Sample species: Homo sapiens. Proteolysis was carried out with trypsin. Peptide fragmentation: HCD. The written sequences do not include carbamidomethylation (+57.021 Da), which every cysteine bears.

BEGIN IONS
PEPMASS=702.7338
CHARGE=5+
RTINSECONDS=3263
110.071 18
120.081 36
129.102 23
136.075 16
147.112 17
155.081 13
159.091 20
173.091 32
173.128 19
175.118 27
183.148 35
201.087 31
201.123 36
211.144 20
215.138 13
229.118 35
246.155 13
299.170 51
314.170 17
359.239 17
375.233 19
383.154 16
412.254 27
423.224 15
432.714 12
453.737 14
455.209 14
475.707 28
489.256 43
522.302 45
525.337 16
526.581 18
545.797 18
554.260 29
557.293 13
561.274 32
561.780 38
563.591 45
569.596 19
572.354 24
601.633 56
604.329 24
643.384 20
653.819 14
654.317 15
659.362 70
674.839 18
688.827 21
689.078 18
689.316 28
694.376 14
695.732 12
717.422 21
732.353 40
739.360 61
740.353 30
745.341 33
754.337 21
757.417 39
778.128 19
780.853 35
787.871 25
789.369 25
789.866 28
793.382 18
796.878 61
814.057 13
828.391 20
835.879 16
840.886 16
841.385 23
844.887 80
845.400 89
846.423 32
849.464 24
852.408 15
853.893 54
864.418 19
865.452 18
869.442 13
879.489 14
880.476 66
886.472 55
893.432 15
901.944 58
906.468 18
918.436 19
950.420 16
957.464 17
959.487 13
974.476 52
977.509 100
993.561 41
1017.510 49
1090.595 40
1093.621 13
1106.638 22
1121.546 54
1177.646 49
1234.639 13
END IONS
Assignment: EAAELKDPTDHYHAQPLEDNLFEWHFTVR via the M+1 peak
Probability: 90%
Other possibilities: none close
Elemental formula: C159H226N42O49
Explained intensity: 41%
Backbone bonds with an ion: 15 of 28
Precursor neutral mass: 3508.633 Da (M+1 peak)
Order not fixed by the main ion series: E1-A2, A3-H13, P16-L17, T27-V28
Fragment annotation:
mz,ion
175.12,y1
375.23,y3
522.30,y4
659.36,y5
423.22,y6^2+
974.48,y7
1121.55,y8
561.27,y8^2+
1234.64,y9
674.84,y10^2+
732.35,y11^2+
796.88,y12^2+
901.94,y14^2+
601.63,y14^3+
201.09,b2
754.34,b13^2+
789.87,b14^2+
853.89,b15^2+
569.60,b15^3+
957.46,y7-NH3
787.87,y12-H2O^2+
893.43,y14-NH3^2+
383.15,b4-H2O
739.36,b7-H2O
740.35,b7-NH3
745.34,b13-H2O^2+
780.85,b14-H2O^2+
844.89,b15-H2O^2+
173.09,a2
314.17,AEL internal
110.07,immonium H
120.08,immonium F
136.08,immonium Y
159.09,immonium W
561.78,y8^2+ iso1